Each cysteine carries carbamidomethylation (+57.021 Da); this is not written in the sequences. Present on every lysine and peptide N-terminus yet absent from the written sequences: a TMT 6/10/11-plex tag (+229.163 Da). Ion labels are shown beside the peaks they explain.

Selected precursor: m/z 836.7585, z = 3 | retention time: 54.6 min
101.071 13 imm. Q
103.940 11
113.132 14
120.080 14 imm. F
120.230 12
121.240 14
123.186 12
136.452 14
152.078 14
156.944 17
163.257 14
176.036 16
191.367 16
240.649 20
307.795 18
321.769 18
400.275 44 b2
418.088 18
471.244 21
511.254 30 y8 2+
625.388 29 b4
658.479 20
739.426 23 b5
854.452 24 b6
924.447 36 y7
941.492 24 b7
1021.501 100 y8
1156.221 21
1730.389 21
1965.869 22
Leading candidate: VAPQNDSFGTQLPPMHQQQR - 90%
Modifications: only the fixed ones | Elemental formula: C105[13C]4H171N32[15N]O33S | Theoretical neutral mass: 2507.2542 Da | Precursor mass error: -0.2 ppm | Matched intensity: 50% | Taxon: Felis catus

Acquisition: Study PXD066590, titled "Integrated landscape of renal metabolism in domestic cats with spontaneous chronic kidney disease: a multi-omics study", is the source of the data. This sample is of Felis catus origin. The proteins had been digested by trypsin. What were the spectra measured on? Orbitrap Fusion Lumos.